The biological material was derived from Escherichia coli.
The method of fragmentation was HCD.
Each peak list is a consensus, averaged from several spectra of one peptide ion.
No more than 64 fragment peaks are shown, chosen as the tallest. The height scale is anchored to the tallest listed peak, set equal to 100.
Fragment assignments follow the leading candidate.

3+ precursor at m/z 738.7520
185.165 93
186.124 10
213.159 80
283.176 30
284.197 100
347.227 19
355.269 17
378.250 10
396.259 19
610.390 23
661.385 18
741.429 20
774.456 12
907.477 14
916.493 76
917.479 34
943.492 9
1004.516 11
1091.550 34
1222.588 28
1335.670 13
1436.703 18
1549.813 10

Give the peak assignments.
y3 347.227
y6 661.385
y7 774.456
y9 1004.516
y10 1091.550
y11 1222.588
y12 1335.670
y13 1436.703
y14 1549.813
y17^2+ 916.493
b2 213.159
b3 284.197
y17-H2O^2+ 907.477
a2 185.165
internal GK 186.124
internal PGK 283.176
internal PGKL 396.259
internal PGKLTL 610.390

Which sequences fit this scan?
VIAVPGKLTLMSDDLTNVTVK (0.99)

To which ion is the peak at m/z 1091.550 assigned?
Assignment for m/z 1091.550: y10, i.e. the last 10 residues (SDDLTNVTVK), charge 1+.

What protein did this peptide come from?
Uncharacterized lipoprotein YedD (yedD, P31063), residues 73 to 93.

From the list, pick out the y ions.
y3, y6, y7, y9, y10, y11, y12, y13, y14 and y17.

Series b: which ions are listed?
b2 and b3.